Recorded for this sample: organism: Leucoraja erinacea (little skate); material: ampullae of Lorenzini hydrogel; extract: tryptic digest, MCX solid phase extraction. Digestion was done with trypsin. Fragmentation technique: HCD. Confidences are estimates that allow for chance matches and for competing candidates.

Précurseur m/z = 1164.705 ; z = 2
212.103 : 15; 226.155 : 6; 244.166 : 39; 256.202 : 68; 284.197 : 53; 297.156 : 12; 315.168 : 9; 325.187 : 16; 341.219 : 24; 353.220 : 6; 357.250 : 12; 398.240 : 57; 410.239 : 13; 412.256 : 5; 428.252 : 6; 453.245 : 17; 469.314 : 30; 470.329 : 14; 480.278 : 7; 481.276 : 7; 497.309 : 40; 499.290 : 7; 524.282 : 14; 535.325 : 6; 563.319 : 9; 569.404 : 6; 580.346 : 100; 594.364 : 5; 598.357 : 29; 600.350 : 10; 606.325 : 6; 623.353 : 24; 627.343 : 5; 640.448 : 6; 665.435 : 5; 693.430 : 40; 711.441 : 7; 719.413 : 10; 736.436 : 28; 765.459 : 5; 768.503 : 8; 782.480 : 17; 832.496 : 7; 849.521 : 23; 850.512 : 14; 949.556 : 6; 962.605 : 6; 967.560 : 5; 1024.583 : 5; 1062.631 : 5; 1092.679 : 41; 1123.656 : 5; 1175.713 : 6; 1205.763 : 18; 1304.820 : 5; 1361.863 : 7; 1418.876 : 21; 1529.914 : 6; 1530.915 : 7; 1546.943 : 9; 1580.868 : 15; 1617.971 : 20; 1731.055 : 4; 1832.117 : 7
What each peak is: 244.166: y2 +PK; 357.250: y3 +L; 569.404: y5 +VL; 768.503: y7 +QA; 1092.679: y10 +PNI; 1205.763: y11 +L; 1361.863: y13 +GV; 1418.876: y14 +G; 1546.943: y15 +Q; 1617.971: y16 +A; 1731.055: y17 +I; 1832.117: y18 +T; 341.219: b3 +LLN; 398.240: b4 +G; 497.309: b5 +V; 598.357: b6 +T; 711.441: b7 +I; 782.480: b8 +A; 967.560: b10 +QG; 1024.583: b11 +G; 1123.656: b12 +V; 226.155: y2-H2O; 1529.914: y15-NH3; 480.278: b5-NH3; 580.346: b6-H2O; 693.430: b7-H2O; 765.459: b8-NH3; 949.556: b10-H2O; 469.314: a5; 212.103: internal-PN; 284.197: internal-AVL; 325.187: internal-LPN; 412.256: internal-IQAV; 453.245: internal-PNIQ; 524.282: internal-PNIQA; 623.353: internal-PNIQAV; 1530.915: y15-NH3 13C
Putative IDs:
#1 LLNGVTIAQGGVLPNIQAVLLPK [99%]
Backbone bonds with an ion: 15 of 22; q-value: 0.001; Observed mass: 2327.395 Da; Stretches of unproven order: L1-N3, P14-I16, Q17-A18, V19-L20, P22-K23